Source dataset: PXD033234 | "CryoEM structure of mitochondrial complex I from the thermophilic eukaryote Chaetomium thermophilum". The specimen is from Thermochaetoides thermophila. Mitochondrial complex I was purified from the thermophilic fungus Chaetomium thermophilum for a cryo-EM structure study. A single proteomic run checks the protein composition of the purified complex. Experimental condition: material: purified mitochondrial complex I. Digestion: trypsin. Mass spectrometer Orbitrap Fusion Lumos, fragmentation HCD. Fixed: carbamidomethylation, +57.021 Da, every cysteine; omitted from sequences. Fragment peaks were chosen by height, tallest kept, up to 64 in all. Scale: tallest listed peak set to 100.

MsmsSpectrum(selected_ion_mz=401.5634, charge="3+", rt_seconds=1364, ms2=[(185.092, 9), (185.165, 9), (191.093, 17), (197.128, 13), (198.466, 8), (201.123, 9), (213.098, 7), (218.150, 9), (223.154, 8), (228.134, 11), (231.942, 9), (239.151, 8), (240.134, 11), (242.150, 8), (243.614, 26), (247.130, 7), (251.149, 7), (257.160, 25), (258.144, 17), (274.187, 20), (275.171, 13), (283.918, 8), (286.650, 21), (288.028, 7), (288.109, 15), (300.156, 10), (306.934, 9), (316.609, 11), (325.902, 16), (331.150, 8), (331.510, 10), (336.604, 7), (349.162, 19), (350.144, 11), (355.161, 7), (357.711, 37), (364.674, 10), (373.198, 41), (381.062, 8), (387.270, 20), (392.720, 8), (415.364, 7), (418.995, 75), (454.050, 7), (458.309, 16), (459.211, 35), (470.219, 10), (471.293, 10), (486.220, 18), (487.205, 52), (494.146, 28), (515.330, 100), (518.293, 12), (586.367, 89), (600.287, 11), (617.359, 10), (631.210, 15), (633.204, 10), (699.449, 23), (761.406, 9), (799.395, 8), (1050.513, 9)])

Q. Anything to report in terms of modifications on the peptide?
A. None.

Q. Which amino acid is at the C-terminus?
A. Arginine, symbol R.

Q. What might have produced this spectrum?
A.
* QTHHIAGAIVR, probability 0.99

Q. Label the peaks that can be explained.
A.
mz,ion
515.330,y5
586.367,y6
487.205,b4-NH3
243.614,b4-H2O^2
257.160,y2-NH3
699.449,y7
387.270,y3
274.187,y2
349.162,b3-H2O
486.220,b4-H2O
458.309,y4
350.144,b3-NH3
600.287,b5-NH3
300.156,b5-H2O^2
364.674,b7-NH3^2
223.154,HI-CO internal
242.150,IAG internal
251.149,HI internal

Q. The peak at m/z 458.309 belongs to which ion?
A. The peak at m/z 458.309 is the ion y4, which here means the last 4 residues (AIVR), charge 1+.

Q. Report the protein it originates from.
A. argininosuccinate lyase (CTHT_0047460, G0S9W9, Chaetomium thermophilum), residues 393 to 403.

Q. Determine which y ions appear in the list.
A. y2, y3, y4, y5, y6 and y7.